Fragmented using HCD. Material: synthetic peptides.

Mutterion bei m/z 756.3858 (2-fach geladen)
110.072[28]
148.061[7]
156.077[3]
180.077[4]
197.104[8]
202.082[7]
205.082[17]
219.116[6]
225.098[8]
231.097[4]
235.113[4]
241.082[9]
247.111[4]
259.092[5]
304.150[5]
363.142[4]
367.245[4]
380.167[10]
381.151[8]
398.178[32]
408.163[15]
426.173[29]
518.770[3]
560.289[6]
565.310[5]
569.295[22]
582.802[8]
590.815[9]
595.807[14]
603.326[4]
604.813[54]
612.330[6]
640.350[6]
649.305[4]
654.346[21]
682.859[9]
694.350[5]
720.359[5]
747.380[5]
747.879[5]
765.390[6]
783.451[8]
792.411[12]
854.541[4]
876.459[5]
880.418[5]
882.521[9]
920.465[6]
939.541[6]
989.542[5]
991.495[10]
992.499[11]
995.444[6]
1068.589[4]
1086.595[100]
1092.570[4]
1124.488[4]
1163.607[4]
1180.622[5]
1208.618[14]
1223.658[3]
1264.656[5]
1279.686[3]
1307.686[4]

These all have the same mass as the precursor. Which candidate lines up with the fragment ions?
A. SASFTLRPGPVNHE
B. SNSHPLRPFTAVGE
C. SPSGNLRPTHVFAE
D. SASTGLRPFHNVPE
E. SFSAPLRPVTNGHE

The peptide is SNSHPLRPFTAVGE (B). For the b and y ions, the match counts are 3 for A, 19 for B, 2 for C, 2 for D and 5 for E.

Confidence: high
Matched peaks: 1086.595 = y10; 604.813 = b11++; 398.178 = a4; 426.173 = b4; 110.072 = immonium H; 569.295 = b10++; 654.346 = b12++; 205.082 = y2; 408.163 = b4-H2O; 1208.618 = b11; 595.807 = b11-H2O++; 792.411 = b7; 682.859 = b13++; 225.098 = internal SH; 197.104 = internal SH-CO; 202.082 = b2; 148.061 = y1; 612.330 = y11++; 560.289 = b10-H2O++; 876.459 = y8; 304.150 = y3; 1180.622 = a11; 989.542 = y9; 747.879 = precursor-H2O++ 13C; 747.380 = precursor-H2O++; 720.359 = y7; 603.326 = y11-H2O++; 367.245 = internal PLR; 1068.589 = y10-H2O; 1307.686 = b12; 1223.658 = y11; 1279.686 = a12; 518.770 = b9++